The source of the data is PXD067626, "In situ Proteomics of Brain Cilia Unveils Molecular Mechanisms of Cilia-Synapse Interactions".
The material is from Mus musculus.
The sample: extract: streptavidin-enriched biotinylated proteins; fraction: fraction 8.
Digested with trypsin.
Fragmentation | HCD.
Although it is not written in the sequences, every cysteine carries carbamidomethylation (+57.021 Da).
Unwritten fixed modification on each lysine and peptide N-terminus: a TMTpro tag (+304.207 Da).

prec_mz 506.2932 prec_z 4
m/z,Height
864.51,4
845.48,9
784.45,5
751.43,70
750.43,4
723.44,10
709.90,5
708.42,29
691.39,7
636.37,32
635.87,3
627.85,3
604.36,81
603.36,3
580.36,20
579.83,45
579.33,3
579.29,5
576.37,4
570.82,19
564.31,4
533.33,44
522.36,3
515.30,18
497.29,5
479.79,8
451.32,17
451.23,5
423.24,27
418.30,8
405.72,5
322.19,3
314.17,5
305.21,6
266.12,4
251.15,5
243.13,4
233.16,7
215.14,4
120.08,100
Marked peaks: Imm-F (120.08), IE-CO internal (215.14), IE internal (243.13), LH internal (251.15), HQ internal (266.12), tag ion (305.21), IEA internal (314.17), ALH internal (322.19), b1 (418.30), y4(2+) (423.24), EALH internal (451.23), y1 (451.32), y5(2+) (479.79), y6(2+) (515.30), b2 (533.33), y7-H2O(2+) (570.82), a3 (576.37), y7(2+) (579.83), y2 (580.36), b3 (604.36), y8-NH3(2+) (627.85), y8(2+) (636.37), y3-NH3 (691.39), y3 (708.42), y9(2+) (709.90), a4 (723.44), b4 (751.43), y4 (845.48), b5 (864.51)
Leading candidate: LDAFIEALHQEK - 99%
PTMs: only the fixed ones | Chemical formula: C80[13C]14H150N18[15N]4O26 | Calculated mass: 2021.1443 Da | Share of listed intensity explained: 93% | Backbone bonds with an ion: 11 of 11 | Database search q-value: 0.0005 | Measured neutral mass: 2021.144 Da